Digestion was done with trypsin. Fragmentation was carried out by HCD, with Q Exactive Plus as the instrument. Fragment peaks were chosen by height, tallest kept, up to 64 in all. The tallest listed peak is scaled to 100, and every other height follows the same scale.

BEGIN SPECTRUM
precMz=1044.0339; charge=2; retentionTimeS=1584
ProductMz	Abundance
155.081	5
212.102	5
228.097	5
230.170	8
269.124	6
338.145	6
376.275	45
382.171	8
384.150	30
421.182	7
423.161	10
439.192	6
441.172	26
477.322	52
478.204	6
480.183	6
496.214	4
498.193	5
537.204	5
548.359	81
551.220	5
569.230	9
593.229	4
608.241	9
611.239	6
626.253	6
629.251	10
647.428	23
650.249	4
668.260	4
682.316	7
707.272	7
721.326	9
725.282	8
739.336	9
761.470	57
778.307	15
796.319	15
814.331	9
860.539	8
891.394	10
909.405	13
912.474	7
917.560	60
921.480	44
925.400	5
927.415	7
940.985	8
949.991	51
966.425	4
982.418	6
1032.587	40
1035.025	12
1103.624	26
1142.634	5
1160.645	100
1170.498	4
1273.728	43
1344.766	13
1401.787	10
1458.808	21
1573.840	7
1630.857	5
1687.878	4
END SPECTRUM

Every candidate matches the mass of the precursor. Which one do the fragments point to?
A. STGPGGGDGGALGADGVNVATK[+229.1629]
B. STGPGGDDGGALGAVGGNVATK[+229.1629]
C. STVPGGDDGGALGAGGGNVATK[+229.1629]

Selected: A, STGPGGGDGGALGADGVNVATK[+229.1629]. The b and y ions that match come to 23 for A, 9 for B and 6 for C.

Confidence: 99%
Annotated peaks: 1160.65 = y10 | 548.36 = y3 | 917.56 = y7 | 761.47 = y5 | 477.32 = y2 | 949.99 = y20++ | 376.28 = y1 | 921.48 = y19++ | 1273.73 = y11 | 1032.59 = y8 | 384.15 = int. PGGGD | 1103.62 = y9 | 441.17 = int. PGGGDG | 647.43 = y4 | 1458.81 = y14 | 796.32 = b11-H2O | 1344.77 = y12 | 909.41 = b12-H2O | 1035.03 = parent-H2O++ | 1401.79 = y13 | 629.25 = b8 | 814.33 = b11 | 940.99 = y20-H2O++ | 230.17 = intact tag | 860.54 = y6 | 382.17 = b5-H2O | 725.28 = b10-H2O | 927.42 = b12 | 1573.84 = y15 | 912.47 = y19-H2O++ | 611.24 = b8-H2O | 269.12 = int. GPGG | 439.19 = b6-H2O | 1630.86 = y16 | 155.08 = int. GP | 1142.63 = y10-H2O | 212.10 = int. GPG | 228.10 = b3-H2O | 496.21 = b7-H2O | 1687.88 = y17 | 668.26 = b9-H2O | 966.43 = b13-H2O | 1170.50 = b15